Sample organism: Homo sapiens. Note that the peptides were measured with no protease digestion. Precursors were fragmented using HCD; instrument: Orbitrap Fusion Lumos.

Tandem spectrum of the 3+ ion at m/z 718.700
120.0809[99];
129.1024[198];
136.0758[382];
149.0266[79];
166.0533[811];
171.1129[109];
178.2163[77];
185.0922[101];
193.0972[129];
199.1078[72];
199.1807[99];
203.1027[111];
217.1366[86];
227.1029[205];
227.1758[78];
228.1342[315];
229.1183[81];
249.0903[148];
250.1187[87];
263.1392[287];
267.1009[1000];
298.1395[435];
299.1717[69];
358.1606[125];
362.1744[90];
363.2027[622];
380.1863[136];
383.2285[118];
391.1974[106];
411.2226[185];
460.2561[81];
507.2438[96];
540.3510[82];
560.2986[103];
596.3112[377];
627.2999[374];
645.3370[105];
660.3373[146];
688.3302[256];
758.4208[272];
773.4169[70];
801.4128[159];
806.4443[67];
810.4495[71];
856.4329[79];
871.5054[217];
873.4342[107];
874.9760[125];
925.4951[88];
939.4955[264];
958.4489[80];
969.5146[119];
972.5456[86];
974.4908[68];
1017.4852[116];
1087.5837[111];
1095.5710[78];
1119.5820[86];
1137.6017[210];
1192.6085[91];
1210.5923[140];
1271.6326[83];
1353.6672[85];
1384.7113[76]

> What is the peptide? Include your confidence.
#1 LGGYPEAITDPAYKGQILTM[+15.9949], 0.99

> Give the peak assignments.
{"136.0758": "immonium Y", "166.0533": "y1", "171.1129": "b2", "199.1078": "internal-PE-CO", "199.1807": "internal-IL-CO", "203.1027": "y2-CH4SO", "227.1029": "internal-PE", "227.1758": "internal-IL", "228.1342": "b3", "249.0903": "y2-H2O", "267.1009": "y2", "298.1395": "internal-PEA", "299.1717": "internal-GQI", "362.1744": "y3-H2O", "363.2027": "a4", "380.1863": "y3", "391.1974": "b4", "411.2226": "internal-PEAI", "460.2561": "internal-PAYK", "560.2986": "y10-H2O++", "627.2999": "internal-PEAITD", "645.3370": "internal-PAYKGQ", "660.3373": "y6-H2O", "688.3302": "b7", "773.4169": "a8", "801.4128": "b8", "806.4443": "y7", "969.5146": "y8", "1017.4852": "b10", "1119.5820": "y10-H2O", "1137.6017": "y10", "1353.6672": "y12"}

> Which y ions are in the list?
y1, y2, y3, y7, y8, y10 and y12.